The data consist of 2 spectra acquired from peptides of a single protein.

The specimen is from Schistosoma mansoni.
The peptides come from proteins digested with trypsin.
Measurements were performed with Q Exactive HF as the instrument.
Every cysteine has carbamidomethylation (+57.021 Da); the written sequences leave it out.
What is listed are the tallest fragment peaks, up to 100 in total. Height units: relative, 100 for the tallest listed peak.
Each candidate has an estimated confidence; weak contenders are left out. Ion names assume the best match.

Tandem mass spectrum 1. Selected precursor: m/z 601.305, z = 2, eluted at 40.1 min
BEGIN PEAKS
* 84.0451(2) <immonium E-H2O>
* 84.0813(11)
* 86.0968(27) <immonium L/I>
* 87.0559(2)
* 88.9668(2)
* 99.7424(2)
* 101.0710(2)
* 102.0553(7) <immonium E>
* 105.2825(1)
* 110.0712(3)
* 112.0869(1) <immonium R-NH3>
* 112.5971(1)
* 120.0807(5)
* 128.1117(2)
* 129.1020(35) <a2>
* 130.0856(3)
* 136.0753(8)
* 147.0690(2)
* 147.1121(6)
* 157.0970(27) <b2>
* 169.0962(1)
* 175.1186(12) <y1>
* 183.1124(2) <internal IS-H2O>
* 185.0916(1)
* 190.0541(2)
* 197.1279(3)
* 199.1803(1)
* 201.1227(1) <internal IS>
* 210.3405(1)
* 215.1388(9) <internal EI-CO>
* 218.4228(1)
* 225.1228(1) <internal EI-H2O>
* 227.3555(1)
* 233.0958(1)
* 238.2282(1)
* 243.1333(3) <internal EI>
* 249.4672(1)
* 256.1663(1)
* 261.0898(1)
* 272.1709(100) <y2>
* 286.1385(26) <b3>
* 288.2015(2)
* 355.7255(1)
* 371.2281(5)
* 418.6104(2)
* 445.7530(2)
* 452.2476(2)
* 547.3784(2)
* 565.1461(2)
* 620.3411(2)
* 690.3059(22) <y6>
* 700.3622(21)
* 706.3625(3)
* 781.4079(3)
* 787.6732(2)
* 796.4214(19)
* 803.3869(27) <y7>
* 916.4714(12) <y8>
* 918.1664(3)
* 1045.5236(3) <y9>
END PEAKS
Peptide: GVEIISTDDPR
Posterior probability: 99%

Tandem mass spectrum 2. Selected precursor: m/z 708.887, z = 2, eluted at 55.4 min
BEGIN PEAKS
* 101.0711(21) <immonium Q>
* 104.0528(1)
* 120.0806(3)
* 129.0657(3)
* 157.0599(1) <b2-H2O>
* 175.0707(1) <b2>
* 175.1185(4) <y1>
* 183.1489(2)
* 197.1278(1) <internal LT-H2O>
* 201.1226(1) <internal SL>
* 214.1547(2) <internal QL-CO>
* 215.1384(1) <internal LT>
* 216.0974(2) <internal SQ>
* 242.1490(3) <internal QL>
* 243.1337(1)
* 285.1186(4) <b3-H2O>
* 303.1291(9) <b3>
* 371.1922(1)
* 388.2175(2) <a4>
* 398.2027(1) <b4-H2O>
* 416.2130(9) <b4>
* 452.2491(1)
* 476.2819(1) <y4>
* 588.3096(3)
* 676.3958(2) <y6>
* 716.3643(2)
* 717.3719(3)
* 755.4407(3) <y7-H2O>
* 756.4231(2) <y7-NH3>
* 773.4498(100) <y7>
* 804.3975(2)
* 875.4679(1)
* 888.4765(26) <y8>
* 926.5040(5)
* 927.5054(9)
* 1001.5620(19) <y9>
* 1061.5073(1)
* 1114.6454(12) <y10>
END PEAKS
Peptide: SSQLIDPSLSLTR
Posterior probability: 99%

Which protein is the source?
Laminin subunit alpha-1 (A0A5K4FDV5).